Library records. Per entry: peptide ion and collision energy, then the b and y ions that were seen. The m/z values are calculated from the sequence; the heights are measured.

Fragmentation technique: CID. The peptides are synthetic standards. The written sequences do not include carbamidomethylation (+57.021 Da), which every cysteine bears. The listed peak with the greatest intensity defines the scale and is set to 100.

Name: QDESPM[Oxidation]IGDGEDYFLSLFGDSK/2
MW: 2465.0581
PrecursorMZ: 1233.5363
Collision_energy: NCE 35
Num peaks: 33
406.193 10 y4+
460.167 2 b4+
553.262 24 y5+
557.220 2 b5+
666.346 12 y6+
704.256 4 b6+
753.378 41 y7+
817.340 7 b7+
866.462 24 y8+
874.361 3 b8+
955.430 3 y17++
989.388 11 b9+
1003.956 100 y18++
1013.530 28 y9+
1046.410 2 b10+
1047.472 20 y19++
1111.994 5 y20++
1169.507 8 y21++
1175.452 6 b11+
1176.594 25 y10+
1290.479 5 b12+
1291.620 19 y11+
1420.663 5 y12+
1453.542 5 b13+
1477.685 45 y13+
1592.712 12 y14+
1600.611 4 b14+
1649.733 66 y15+
1713.695 7 b15+
1762.817 14 y16+
1800.727 2 b16+
1909.852 2 y17+
1913.811 3 b17+

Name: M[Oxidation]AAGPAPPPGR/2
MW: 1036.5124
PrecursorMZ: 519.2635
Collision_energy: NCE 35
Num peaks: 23
175.119 14 y1+
219.080 33 b2+
232.140 2 y2+
262.153 11 y5++
290.117 28 b3+
329.193 10 y3+
346.198 7 y7++
347.138 28 b4+
374.709 9 y8++
410.227 11 y9++
426.246 19 y4+
444.191 7 b5+
445.746 12 y10++
523.299 5 y5+
594.336 5 y6+
612.281 6 b7+
691.389 100 y7+
709.334 4 b8+
748.410 81 y8+
806.387 1 b9+
819.447 25 y9+
863.408 2 b10+
890.484 4 y10+

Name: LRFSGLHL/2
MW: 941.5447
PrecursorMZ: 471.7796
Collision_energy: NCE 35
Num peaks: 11
269.161 14 y2+
270.192 4 b2+
382.245 2 y3+
406.232 100 b7++
415.238 48 y7++
417.261 2 b3+
439.266 9 y4+
561.314 2 b5+
673.367 5 y6+
674.398 61 b6+
811.457 2 b7+

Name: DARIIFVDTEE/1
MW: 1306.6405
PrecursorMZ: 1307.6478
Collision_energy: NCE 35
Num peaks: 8
569.341 1 b5+
716.409 3 b6+
815.477 33 b7+
930.504 100 b8+
1031.552 3 b9+
1121.584 3 y9+
1160.595 16 b10+
1192.621 97 y10+

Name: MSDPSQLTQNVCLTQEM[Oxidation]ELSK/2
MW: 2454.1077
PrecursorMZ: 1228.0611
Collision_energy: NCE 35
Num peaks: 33
347.229 2 y3+
476.271 4 y4+
518.192 2 b5+
623.307 6 y5+
646.250 6 b6+
734.345 3 y12++
752.349 14 y6+
759.334 19 b7+
798.374 2 y13++
860.382 10 b8+
880.408 19 y7+
969.469 7 y16++
981.456 41 y8+
988.440 13 b9+
1061.511 100 y18++
1094.540 16 y9+
1102.483 13 b10+
1119.025 21 y19++
1162.541 3 y20++
1201.552 47 b11+
1254.570 72 y10+
1353.639 21 y11+
1361.582 7 b12+
1467.682 41 y12+
1474.667 14 b13+
1575.714 5 b14+
1595.740 18 y13+
1696.788 42 y14+
1703.773 6 b15+
1809.872 14 y15+
1832.815 3 b16+
1937.931 1 y16+
1979.851 2 b17+

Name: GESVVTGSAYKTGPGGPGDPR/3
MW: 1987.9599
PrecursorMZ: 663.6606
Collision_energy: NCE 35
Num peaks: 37
272.172 49 y2+
274.103 2 b3+
373.172 3 b4+
376.688 7 y8++
405.199 2 y9++
444.220 2 y4+
455.723 1 y10++
472.240 5 b5+
519.770 2 y11++
540.272 3 b11++
541.273 10 y5+
573.288 7 b6+
590.796 2 b12++
598.294 4 y6+
601.302 17 y12++
619.307 9 b13++
630.309 6 b7+
636.820 11 y13++
655.316 10 y7+
680.336 6 y14++
696.344 3 b15++
708.847 27 y15++
717.341 4 b8+
724.854 12 b16++
752.369 13 y8+
759.371 37 y16++
788.378 6 b9+
801.892 3 b18++
809.390 34 y9+
858.439 4 y18++
859.405 100 b19++
901.955 13 y19++
910.438 3 y10+
951.442 3 b10+
1079.537 2 b11+
1180.584 3 b12+
1237.606 6 b13+

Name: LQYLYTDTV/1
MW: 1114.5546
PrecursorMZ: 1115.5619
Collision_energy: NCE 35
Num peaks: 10
405.213 17 b3+
518.297 13 b4+
598.272 21 y5+
681.361 46 b5+
711.356 15 y6+
782.408 25 b6+
874.419 29 y7+
897.435 57 b7+
998.483 100 b8+
1002.478 1 y8+

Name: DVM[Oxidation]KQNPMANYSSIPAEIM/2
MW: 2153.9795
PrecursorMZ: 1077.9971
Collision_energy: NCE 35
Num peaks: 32
560.275 62 y5+
618.292 4 b5+
654.789 3 b11++
673.359 6 y6+
698.305 3 b12++
732.334 7 b6+
741.821 2 b13++
760.391 3 y7+
798.363 6 b14++
829.387 6 b7+
846.890 3 b15++
847.423 6 y8+
882.408 5 b16++
897.432 4 y16++
946.930 19 b17++
960.428 8 b8+
970.949 4 y17++
1003.471 39 b18++
1010.486 8 y9+
1020.484 14 y18++
1031.465 15 b9+
1124.529 4 y10+
1145.508 5 b10+
1195.566 2 y11+
1308.571 9 b11+
1326.607 2 y12+
1395.603 6 b12+
1423.660 11 y13+
1482.635 6 b13+
1537.703 2 y14+
1595.719 100 b14+
1763.809 2 b16+

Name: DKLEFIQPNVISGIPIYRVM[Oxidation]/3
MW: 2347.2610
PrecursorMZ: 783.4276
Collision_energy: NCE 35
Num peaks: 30
397.715 24 y6++
421.223 2 y3+
454.257 1 y7++
584.286 7 y4+
592.819 3 b10++
632.360 1 y11++
633.324 3 b5+
649.361 6 b11++
692.877 4 b12++
697.370 3 y5+
721.388 19 b13++
737.908 8 y13++
746.408 16 b6+
794.423 100 y6+
801.937 4 y14++
826.456 1 b15++
874.467 10 b7+
882.998 3 b16++
907.507 2 y7+
964.528 5 y8+
1042.581 5 b18++
1051.560 5 y9+
1053.077 4 y18++
1092.115 7 b19++
1117.124 2 y19++
1164.645 1 y10+
1184.631 2 b10+
1297.715 1 b11+
1441.769 1 b13+
1554.853 6 b14+

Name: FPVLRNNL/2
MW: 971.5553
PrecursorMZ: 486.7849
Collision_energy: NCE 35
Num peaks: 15
245.128 13 b2+
246.145 2 y2+
344.197 9 b3+
360.188 1 y3+
364.724 6 y6++
413.251 100 y7++
421.238 22 b7++
457.281 4 b4+
516.289 14 y4+
613.382 4 b5+
629.373 33 y5+
727.425 4 b6+
728.441 44 y6+
825.494 11 y7+
841.468 2 b7+

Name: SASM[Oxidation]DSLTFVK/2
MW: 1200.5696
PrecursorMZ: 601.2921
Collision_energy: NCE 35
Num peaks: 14
246.181 5 y2+
393.144 12 b4+
478.742 3 y8++
494.297 14 y4+
508.171 3 b5+
522.258 100 y9++
557.776 5 y10++
607.381 3 y5+
694.413 9 y6+
708.287 3 b7+
809.440 23 y7+
956.403 9 b9+
1043.508 14 y9+
1055.471 7 b10+